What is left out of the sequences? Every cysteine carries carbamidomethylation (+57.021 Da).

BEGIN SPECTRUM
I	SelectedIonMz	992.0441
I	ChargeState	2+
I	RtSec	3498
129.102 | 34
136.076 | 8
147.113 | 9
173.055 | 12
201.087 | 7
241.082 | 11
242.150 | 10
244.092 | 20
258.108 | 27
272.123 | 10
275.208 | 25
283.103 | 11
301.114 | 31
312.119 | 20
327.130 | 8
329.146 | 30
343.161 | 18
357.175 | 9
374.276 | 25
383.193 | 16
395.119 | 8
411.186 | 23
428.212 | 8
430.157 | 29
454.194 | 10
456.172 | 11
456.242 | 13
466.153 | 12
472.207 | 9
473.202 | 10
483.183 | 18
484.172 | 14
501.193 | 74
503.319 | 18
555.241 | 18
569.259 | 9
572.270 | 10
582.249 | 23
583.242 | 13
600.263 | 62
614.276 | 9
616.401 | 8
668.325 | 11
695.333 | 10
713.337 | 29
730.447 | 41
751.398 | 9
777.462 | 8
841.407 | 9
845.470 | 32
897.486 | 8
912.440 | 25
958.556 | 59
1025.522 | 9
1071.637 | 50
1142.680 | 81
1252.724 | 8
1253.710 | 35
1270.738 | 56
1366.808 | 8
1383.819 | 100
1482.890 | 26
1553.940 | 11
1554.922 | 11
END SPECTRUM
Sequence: GDQEAVLQAILN(+0.98)NLEVKK
Confidence: 98%
Theoretical neutral mass: 1982.0684 Da | Precursor error: +2.6 ppm | Protein: Beta-1,3-galactosyl-O-glycosyl-glycoprotein beta-1,6-N-acetylglucosaminyltransferase 3 (GCNT3, O95395) | Residues the ladder does not order: G1-D2
Interpreted peaks:
147.113  y1+
275.208  y2+
374.276  y3+
503.319  y4+
616.401  y5+
730.447  y6+
845.470  y7+
958.556  y8+
1071.637  y9+
1142.680  y10+
1270.738  y11+
1383.819  y12+
1482.890  y13+
1553.940  y14+
777.462  y14++
173.055  b2+
301.114  b3+
430.157  b4+
501.193  b5+
600.263  b6+
713.337  b7+
841.407  b8+
912.440  b9+
1025.522  b10+
129.102  y1-H2O+
1252.724  y11-H2O+
1253.710  y11-NH3+
1366.808  y12-NH3+
283.103  b3-H2O+
483.183  b5-H2O+
484.172  b5-NH3+
582.249  b6-H2O+
583.242  b6-NH3+
695.333  b7-H2O+
473.202  a5+
572.270  a6+
201.087  internal EA
242.150  internal LQ
244.092  internal DQ
258.108  internal QE
329.146  internal QEA
343.161  internal LN(+0.98)N
357.175  internal NLE
428.212  internal QEAV
456.242  internal ILN(+0.98)N
472.207  internal N(+0.98)NLE

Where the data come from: The analysed material came from Homo sapiens. The sample was digested using trypsin. The data were collected using HCD fragmentation.